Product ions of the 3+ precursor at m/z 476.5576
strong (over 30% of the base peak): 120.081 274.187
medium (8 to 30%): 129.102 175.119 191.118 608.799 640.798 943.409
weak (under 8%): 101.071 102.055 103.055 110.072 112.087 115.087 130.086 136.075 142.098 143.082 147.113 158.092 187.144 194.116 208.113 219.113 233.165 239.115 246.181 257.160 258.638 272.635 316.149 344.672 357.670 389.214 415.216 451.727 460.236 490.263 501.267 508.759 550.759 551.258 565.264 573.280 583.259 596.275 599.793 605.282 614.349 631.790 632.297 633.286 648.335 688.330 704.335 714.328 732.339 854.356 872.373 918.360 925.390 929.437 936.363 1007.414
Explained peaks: 102.06 imm(E); 112.09 imm(R-NH3); 120.08 imm(F); 158.09 y1-NH3; 175.12 y1; 191.12 a2; 219.11 b2; 257.16 y2-NH3; 274.19 y2; 316.15 internal TDV; 389.21 y3; 490.26 y4; 573.28 y10-CH4SO++; 596.28 y10-H2O++; 605.28 y10++; 608.80 y11-CH4SO++; 631.79 y11-H2O++; 632.30 y11-H2O++ iso1; 640.80 y11++; 648.34 y6; 714.33 p++
Best hit: FAEREM(ox)GTTDVR
Probability: 0.99
Molecular formula: C58H94N18O22S
Theoretical neutral mass: 1426.6511 Da
Precursor mass error: -0.1 ppm
Bonds covered: 7 of 11
From protein: Large ribosomal subunit protein eL31 (RpL31, Q9V597)
Neutral mass: 1426.651 Da
Residues the ladder does not order: E3-M6, G7-T8

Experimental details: Species sampled: Drosophila melanogaster. The proteins underwent trypsin digestion. Mass spectrometer: Q Exactive. Fragmentation method: HCD.